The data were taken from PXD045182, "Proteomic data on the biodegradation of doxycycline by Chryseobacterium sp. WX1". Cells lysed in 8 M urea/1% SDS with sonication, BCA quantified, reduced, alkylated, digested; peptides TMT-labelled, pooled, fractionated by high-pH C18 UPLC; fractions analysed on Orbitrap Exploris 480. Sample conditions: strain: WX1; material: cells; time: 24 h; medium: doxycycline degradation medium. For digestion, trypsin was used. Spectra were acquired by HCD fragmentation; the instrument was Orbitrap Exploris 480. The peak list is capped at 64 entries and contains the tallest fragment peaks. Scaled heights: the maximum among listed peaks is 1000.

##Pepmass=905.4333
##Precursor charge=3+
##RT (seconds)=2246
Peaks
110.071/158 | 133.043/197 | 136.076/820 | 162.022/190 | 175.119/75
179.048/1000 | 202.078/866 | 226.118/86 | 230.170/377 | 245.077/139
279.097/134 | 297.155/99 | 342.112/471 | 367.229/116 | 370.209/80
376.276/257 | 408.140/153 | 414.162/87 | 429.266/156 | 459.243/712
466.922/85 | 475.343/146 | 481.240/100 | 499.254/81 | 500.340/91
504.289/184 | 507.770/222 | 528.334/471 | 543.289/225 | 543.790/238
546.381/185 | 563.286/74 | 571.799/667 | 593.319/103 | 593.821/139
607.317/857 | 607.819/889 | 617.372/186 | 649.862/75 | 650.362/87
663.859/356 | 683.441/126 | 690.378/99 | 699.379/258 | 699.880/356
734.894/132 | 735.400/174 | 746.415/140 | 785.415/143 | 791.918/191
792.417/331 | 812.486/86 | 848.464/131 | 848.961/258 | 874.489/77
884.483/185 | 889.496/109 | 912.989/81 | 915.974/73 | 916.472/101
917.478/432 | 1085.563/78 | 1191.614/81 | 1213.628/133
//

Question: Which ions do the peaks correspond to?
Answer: Imm-H = 110.071; Imm-C(cam) = 133.043; Imm-Y = 136.076; y1 = 179.048; internal PAG = 226.118; cleaved tag = 230.170; internal DE = 245.077; internal YD = 279.097; internal PAGA = 297.155; y2 = 342.112; b1 = 367.229; internal IAAN = 370.209; internal YDE = 408.140; b6(2+) = 459.243; b7-NH3(2+) = 499.254; b2 = 504.289; b7(2+) = 507.770; b8(2+) = 543.289; b8(2+)+i = 543.790; b9-NH3(2+) = 563.286; b9(2+) = 571.799; b10(2+) = 607.317; b10(2+)+i = 607.819; b3 = 617.372; b11(2+) = 663.859; b12-H2O(2+) = 690.378; b12(2+) = 699.379; b12(2+)+i = 699.880; b13(2+) = 734.894; b13(2+)+i = 735.400; b4 = 746.415; b14(2+) = 791.918; b14(2+)+i = 792.417; b15(2+) = 848.464; b15(2+)+i = 848.961; b6 = 917.478; b8 = 1085.563; b10 = 1213.628

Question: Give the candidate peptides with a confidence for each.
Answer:
  (+229.16)-HHIEGNPAGAIAANLQAAYDEYC(+57.02) 0.99

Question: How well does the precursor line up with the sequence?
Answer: The calculated value is m/z 905.4325, and the resulting error is +0.9 ppm.

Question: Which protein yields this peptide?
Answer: BrxA/BrxB family bacilliredoxin (EG352_14525, A0A1Z3W628, Chryseobacterium indologenes), residues 114 to 136; number of other genes with the same peptide: 3.